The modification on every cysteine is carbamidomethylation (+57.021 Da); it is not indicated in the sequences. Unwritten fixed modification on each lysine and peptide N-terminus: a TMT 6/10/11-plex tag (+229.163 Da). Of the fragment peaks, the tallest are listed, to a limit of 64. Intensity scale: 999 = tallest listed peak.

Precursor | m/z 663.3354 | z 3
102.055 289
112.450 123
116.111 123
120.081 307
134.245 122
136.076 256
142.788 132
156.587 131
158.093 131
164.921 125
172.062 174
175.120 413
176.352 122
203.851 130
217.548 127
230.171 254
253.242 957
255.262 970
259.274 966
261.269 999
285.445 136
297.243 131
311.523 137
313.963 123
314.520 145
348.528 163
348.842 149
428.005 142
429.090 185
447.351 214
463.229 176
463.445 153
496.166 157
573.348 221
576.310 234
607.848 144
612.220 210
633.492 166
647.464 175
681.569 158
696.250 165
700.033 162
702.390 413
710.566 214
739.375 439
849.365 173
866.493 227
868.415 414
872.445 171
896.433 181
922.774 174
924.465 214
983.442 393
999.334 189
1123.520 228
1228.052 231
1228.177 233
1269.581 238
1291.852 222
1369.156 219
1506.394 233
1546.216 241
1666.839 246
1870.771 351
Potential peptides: {"ELTEFRDEYLNSSR": 0.99}
PTMs: only the fixed ones
Intensity explained: 26%
Backbone bonds with an ion: 8 of 13
Neutral mass: 1986.984 Da
Residues whose order the peaks leave open: E1-T3, F5-R6, N11-S13
Ions assigned:
- 102.055: immonium E
- 120.081: immonium F
- 136.076: immonium Y
- 158.093: y1-NH3
- 175.120: y1
- 230.171: tag ion
- 463.229: y4
- 573.348: b3
- 576.310: y5
- 702.390: b4
- 739.375: y6
- 868.415: y7
- 983.442: y8
- 1269.581: y10-NH3

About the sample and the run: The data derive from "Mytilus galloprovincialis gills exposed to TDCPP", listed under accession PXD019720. The sample was prepared from Mytilus galloprovincialis. Experimental condition: run type: fraction series; material: gills; mixed conditions: control, solvent control (acetone) and TDCPP 10 µg/L at 7 and 28 days; extract: high pH reversed-phase peptide fraction; fraction: fraction 3. Proteins were digested with trypsin. Acquisition instrument: LTQ Orbitrap Elite.